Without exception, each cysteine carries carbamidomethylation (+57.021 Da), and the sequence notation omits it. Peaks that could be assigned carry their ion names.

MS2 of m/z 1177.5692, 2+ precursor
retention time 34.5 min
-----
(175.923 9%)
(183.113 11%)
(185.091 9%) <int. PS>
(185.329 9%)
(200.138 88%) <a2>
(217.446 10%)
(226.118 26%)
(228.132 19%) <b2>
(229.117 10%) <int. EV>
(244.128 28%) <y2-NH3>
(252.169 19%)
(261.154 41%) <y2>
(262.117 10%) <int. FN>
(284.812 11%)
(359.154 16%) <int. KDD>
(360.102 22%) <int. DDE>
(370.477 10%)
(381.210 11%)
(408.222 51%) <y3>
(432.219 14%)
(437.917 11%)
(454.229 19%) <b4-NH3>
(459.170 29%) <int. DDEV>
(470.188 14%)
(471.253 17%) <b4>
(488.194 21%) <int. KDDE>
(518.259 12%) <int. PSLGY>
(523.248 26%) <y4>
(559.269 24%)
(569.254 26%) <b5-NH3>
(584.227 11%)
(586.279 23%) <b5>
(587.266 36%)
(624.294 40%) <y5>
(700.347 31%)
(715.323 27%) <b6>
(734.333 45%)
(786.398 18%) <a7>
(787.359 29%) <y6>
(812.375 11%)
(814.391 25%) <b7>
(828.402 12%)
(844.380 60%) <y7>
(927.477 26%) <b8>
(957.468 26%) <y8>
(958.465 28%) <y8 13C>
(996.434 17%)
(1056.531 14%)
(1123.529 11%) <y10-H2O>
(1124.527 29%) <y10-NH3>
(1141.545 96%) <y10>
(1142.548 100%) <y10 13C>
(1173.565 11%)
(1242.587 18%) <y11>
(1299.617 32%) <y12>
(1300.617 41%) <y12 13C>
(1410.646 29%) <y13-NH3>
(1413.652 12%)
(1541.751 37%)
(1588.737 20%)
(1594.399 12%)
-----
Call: NIKDDEVLQGTPSLGYTDFNK (firm, 99%)
Modified residues: none
Formula: C103H160N26O37
Theoretical neutral mass: 2353.1438 Da
Precursor error: -8.5 ppm
Matched intensity: 71%
Bond coverage: 16 of 20
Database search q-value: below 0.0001
Protein match: UDP-3-O-acylglucosamine N-acyltransferase (lpxD, A5FFU2)
Precursor neutral mass: 2353.124 Da
Stretches of unproven order: N1-I2, K3-D4, P12-S13, N20-K21

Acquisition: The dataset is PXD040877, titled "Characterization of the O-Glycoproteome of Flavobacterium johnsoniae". Species sampled: Flavobacterium johnsoniae UW101. Sample conditions: strain: UW101; material: soluble fraction; extract: SDS-PAGE gel bands, trypsin digest. The proteins were cleaved with trypsin. Acquisition was done on Orbitrap Fusion Lumos.